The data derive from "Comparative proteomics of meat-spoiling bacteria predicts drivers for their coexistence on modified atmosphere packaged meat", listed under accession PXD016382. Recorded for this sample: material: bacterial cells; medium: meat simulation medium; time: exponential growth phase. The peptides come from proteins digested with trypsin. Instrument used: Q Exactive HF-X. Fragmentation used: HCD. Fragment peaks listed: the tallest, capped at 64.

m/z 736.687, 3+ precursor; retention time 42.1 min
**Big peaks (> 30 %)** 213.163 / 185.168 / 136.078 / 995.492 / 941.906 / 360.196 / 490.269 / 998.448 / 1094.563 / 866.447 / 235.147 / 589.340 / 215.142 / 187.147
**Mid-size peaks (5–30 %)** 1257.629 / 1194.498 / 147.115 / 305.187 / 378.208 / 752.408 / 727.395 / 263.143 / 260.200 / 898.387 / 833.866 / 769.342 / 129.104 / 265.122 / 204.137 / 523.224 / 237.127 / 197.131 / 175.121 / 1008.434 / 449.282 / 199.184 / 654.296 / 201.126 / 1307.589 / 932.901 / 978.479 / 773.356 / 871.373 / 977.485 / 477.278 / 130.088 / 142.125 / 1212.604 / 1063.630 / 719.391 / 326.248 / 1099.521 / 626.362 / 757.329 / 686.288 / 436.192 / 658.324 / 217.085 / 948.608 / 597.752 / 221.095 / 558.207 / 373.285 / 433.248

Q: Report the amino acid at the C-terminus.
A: It is lysine (K).

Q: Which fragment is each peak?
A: 147.115 [y1 +K], 436.192 [y3 +C[Carbamidomethyl]E], 523.224 [y4 +S], 686.288 [y5 +Y], 757.329 [y6 +A], 871.373 [y7 +N], 1008.434 [y8 +H], 1194.498 [y10 +GE], 597.752 [y10(2+)], 1307.589 [y11 +I], 654.296 [y11(2+)], 769.342 [y13(2+) +TE], 833.866 [y14(2+) +E], 898.387 [y15(2+) +E], 941.906 [y16(2+) +S], 998.448 [y17(2+) +I], 213.163 [b2 +VL], 326.248 [b3 +I], 129.104 [y1-18], 130.088 [y1-17], 932.901 [y16-18(2+)], 185.168 [a2], 201.126 [internal IS], 217.085 [internal SE], 136.078 [Y immonium]

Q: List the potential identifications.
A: VLISEETEIGEHNAYSC[Carbamidomethyl]EK (0.99)
Apparently also in the isolation window: LTYVENYVGQTGK [z=2] - 204.137 [y2], 215.142 [b2], 305.187 [y3], 378.208 [b3], 433.248 [y4], 477.278 [b4], 490.269 [y5], 589.340 [y6], 752.408 [y7], 866.447 [y8], 995.492 [y9], 1094.563 [y10], 1257.629 [y11]